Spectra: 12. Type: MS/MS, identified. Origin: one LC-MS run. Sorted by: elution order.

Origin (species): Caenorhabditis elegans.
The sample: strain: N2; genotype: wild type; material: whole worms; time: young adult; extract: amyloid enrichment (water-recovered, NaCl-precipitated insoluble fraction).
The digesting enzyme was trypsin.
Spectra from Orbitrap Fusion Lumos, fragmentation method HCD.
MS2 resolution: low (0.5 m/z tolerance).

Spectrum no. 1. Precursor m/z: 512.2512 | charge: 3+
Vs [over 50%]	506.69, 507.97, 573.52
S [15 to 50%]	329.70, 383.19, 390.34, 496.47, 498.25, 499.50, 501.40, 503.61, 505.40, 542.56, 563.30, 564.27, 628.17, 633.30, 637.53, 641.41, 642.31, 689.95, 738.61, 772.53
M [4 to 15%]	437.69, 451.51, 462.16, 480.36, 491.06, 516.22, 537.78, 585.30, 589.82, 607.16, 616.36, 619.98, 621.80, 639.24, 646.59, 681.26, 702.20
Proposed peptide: RSREEMLQDQSR
Assignment confidence: firm, 99%
Neutral mass: 1533.732 Da
Assigned peaks: 390.34 = y3, 503.61 = y8 2+, 505.40 = y4, 506.69 = prec-H2O 3+, 573.52 = b9 2+, 616.36 = y5-NH3, 633.30 = y5, 637.53 = b10 2+, 641.41 = b5-NH3, 646.59 = y10 2+, 689.95 = y11 2+

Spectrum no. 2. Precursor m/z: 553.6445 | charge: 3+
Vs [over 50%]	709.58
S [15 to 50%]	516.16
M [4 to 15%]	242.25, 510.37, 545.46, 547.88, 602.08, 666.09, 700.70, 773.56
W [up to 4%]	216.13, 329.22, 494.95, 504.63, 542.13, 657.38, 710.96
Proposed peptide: LKSQLTSQLEEARR
Assignment confidence: good, 90%
Neutral mass: 1657.912 Da
Assigned peaks: 242.25 = b2, 329.22 = b3, 516.16 = y13 3+, 545.46 = y9 2+, 547.88 = prec-H2O 3+, 602.08 = y10 2+, 666.09 = y11 2+, 700.70 = y12-H2O 2+, 709.58 = y12 2+

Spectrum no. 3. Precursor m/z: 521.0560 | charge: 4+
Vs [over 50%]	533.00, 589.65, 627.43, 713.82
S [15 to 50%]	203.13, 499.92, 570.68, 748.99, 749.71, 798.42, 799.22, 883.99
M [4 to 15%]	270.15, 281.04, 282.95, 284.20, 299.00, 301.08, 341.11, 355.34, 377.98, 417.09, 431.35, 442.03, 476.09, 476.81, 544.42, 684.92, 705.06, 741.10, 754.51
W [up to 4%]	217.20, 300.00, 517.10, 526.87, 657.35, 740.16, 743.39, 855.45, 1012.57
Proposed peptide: AMIGLVAGGGRTDKPLLKAGR
Assignment confidence: firm, 99%
Neutral mass: 2080.195 Da
Assigned peaks: 203.13 = b2, 355.34 = b4-H2O, 377.98 = y7 2+, 431.35 = y4, 442.03 = y8 2+, 499.92 = y15 3+, 533.00 = y16 3+, 544.42 = y5, 570.68 = y17 3+, 589.65 = y18 3+, 627.43 = y19 3+, 657.35 = y6, 684.92 = y13 2+, 713.82 = y14 2+, 748.99 = y15 2+, 754.51 = y7, 798.42 = y16 2+, 883.99 = y18 2+

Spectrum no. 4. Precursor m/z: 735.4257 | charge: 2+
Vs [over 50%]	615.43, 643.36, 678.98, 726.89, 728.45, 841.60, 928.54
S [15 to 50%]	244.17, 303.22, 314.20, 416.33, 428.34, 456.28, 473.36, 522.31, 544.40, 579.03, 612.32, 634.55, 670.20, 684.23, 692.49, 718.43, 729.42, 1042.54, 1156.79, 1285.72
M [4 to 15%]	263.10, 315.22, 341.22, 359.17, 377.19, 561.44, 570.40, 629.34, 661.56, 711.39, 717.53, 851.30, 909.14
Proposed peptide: LAENNSIIAKLQR
Assignment confidence: firm, 99%
Neutral mass: 1468.837 Da
Assigned peaks: 303.22 = y2, 314.20 = b3, 416.33 = y3, 428.34 = b4, 522.31 = y9 2+, 544.40 = y4, 579.03 = y10 2+, 612.32 = b6-NH3, 615.43 = y5, 629.34 = b6, 634.55 = y11-H2O 2+, 643.36 = y11 2+, 678.98 = y12 2+, 711.39 = y6-NH3, 726.89 = prec-H2O 2+, 728.45 = y6, 729.42 = y6 iso1, 841.60 = y7, 928.54 = y8, 1042.54 = y9, 1156.79 = y10, 1285.72 = y11

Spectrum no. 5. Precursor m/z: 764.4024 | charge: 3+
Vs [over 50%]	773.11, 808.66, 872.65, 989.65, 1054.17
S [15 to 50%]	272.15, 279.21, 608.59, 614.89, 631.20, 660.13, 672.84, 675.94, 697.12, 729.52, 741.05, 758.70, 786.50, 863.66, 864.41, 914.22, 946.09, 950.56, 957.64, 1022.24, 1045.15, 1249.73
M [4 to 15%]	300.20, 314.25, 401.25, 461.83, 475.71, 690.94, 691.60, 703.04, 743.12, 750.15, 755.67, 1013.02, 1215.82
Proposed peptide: ALESM[Oxidation]QASLETEAKGKAELLR
Assignment confidence: firm, 99%
Neutral mass: 2290.185 Da
Assigned peaks: 314.25 = b3, 401.25 = y3, 608.59 = y11 2+, 631.20 = y17 3+ or b18 3+, 660.13 = y18 3+, 672.84 = y12 2+, 703.04 = y19 3+, 729.52 = y13 2+ or y6, 773.11 = y14 2+, 786.50 = y7, 808.66 = y15 2+, 872.65 = y16 2+, 914.22 = y8, 946.09 = y17 2+ or b18 2+, 989.65 = y18 2+, 1054.17 = y19 2+

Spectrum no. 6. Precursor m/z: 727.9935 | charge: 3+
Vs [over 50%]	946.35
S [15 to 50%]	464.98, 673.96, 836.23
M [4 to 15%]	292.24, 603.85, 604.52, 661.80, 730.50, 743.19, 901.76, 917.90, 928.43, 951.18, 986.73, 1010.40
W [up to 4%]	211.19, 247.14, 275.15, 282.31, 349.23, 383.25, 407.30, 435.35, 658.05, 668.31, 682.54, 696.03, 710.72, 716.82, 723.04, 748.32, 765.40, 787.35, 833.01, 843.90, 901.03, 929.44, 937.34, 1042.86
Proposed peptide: YKGYWYDYDYPSSYRR
Assignment confidence: firm, 99%
Neutral mass: 2180.959 Da
Assigned peaks: 275.15 = b2-NH3, 292.24 = b2, 349.23 = b3, 383.25 = y6 2+, 464.98 = y7 2+, 603.85 = y9 2+, 668.31 = y5, 673.96 = y15 3+, 743.19 = y11 2+, 748.32 = y6-NH3, 765.40 = y6, 928.43 = y7, 929.44 = y7 iso1, 946.35 = y14 2+

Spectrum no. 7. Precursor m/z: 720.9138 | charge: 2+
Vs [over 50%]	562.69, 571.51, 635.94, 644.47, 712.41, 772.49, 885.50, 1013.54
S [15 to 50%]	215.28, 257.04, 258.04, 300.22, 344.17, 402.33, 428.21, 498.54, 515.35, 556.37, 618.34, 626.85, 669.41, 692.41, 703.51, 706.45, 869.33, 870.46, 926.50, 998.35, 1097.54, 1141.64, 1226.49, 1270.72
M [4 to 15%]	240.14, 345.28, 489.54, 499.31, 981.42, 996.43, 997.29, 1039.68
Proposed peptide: GLEQQLKEIQVR
Assignment confidence: firm, 99%
Neutral mass: 1439.813 Da
Assigned peaks: 257.04 = y2-NH3, 300.22 = b3, 402.33 = y3, 428.21 = b4, 515.35 = y4, 556.37 = b5, 571.51 = y9 2+, 635.94 = y10 2+, 644.47 = y5, 669.41 = b6, 692.41 = y11 2+, 772.49 = y6, 885.50 = y7, 926.50 = b8, 1013.54 = y8, 1039.68 = b9, 1141.64 = y9, 1270.72 = y10

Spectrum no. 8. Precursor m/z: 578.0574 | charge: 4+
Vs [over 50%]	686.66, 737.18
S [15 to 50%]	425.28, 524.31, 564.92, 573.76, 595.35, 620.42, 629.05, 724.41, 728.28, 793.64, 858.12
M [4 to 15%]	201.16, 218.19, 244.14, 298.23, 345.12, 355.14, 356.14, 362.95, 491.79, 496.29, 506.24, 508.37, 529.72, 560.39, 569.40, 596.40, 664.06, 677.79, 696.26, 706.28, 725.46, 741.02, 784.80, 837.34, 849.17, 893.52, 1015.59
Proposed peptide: HTDAVAELTDQLDQLNKAKAK
Assignment confidence: firm, 99%
Neutral mass: 2308.200 Da
Assigned peaks: 201.16 = y2-NH3, 218.19 = y2, 298.23 = b6 2+, 362.95 = b7 2+, 425.28 = b4, 491.79 = y13 3+, 496.29 = a5, 506.24 = b5-H2O, 508.37 = y9 2+, 524.31 = b5, 564.92 = y10 2+, 573.76 = prec-H2O 4+, 595.35 = b6, 596.40 = b6 iso1, 629.05 = y11 2+, 686.66 = y12 2+, 706.28 = b7-H2O, 724.41 = b7, 725.46 = b7 iso1, 737.18 = y13 2+, 793.64 = y14 2+, 837.34 = b8, 849.17 = y15-H2O 2+, 858.12 = y15 2+, 893.52 = y16 2+, 1015.59 = y9

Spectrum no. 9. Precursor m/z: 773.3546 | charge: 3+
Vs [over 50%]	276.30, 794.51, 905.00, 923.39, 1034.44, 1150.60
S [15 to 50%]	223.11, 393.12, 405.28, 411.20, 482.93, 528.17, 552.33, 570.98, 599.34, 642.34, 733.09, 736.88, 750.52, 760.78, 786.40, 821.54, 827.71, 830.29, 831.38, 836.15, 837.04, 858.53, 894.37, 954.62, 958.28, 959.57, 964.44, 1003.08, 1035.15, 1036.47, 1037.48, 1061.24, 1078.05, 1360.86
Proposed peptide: YSC[Carbamidomethyl]VC[Carbamidomethyl]KC[Carbamidomethyl]PLNLEELFEKE
Assignment confidence: firm, 99%
Neutral mass: 2317.042 Da
Assigned peaks: 223.11 = a2, 276.30 = y2, 405.28 = y3, 411.20 = b3, 528.17 = b8 2+, 552.33 = y4, 760.78 = y12 2+, 794.51 = y6, 827.71 = b13 2+, 905.00 = y14 2+, 923.39 = y7, 954.62 = y15 2+, 958.28 = b7, 1034.44 = y16 2+, 1036.47 = y8, 1078.05 = y17 2+, 1150.60 = y9, 1360.86 = y11

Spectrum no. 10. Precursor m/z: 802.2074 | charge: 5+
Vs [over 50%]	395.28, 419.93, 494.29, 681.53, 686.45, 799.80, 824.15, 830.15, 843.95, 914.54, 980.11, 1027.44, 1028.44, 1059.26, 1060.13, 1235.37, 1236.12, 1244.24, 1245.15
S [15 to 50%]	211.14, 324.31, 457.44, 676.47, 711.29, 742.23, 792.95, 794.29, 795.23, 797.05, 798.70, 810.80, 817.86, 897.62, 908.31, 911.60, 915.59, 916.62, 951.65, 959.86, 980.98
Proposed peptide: SMQPKNPMLPLIAVPTTAGTGSETTAAAIMDLPEHKC[Carbamidomethyl]K
Assignment confidence: good, 90%
Neutral mass: 4006.001 Da
Assigned peaks: 686.45 = b6, 830.15 = y24 3+, 911.60 = y7, 914.54 = b8, 915.59 = b8 iso1, 1027.44 = b9, 1028.44 = b9 iso1, 1059.26 = y20 2+, 1244.24 = y24 2+

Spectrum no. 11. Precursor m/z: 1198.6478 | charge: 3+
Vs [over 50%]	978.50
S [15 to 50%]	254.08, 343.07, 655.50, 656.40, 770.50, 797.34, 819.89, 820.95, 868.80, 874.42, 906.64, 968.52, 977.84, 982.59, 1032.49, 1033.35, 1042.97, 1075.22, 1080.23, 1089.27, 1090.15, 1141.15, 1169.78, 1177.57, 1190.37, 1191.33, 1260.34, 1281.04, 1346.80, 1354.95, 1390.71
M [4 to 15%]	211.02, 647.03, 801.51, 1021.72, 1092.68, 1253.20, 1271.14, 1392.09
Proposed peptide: VNKKEVVEAVTIVETPPMVIAGVTGYVDTPQGPR
Assignment confidence: good, 90%
Neutral mass: 3592.922 Da
Assigned peaks: 254.08 = y2-H2O, 655.50 = y6, 770.50 = y7, 797.34 = b7, 820.95 = b15 2+, 978.50 = y19 2+, 1032.49 = y9, 1080.23 = b20-H2O 2+, 1089.27 = b20 2+, 1169.78 = a11, 1190.37 = y23-H2O 2+ or y11, 1253.20 = b24 2+, 1346.80 = y13

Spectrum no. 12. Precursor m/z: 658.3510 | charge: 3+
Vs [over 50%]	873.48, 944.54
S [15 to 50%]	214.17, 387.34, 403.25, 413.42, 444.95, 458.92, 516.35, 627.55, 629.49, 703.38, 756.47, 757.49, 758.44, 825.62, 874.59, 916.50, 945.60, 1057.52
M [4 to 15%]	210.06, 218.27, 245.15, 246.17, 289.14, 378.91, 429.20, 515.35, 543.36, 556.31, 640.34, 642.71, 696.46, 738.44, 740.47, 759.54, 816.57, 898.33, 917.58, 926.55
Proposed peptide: NVKTIAEC[Carbamidomethyl]LADELINAAK
Assignment confidence: firm, 99%
Neutral mass: 1972.031 Da
Assigned peaks: 214.17 = b2, 218.27 = y2, 289.14 = y3, 378.91 = b7 2+, 403.25 = y4, 458.92 = b8 2+, 515.35 = b9 2+, 516.35 = y5, 556.31 = b5, 627.55 = b6, 629.49 = y6, 738.44 = b7-H2O, 740.47 = y7-H2O, 756.47 = b7, 757.49 = b7 iso1, 758.44 = y7, 759.54 = y7 iso1, 816.57 = y15 2+, 873.48 = y8, 874.59 = y8 iso1, 916.50 = b8, 917.58 = b8 iso1, 926.55 = y9-H2O, 944.54 = y9, 945.60 = y9 iso1, 1057.52 = y10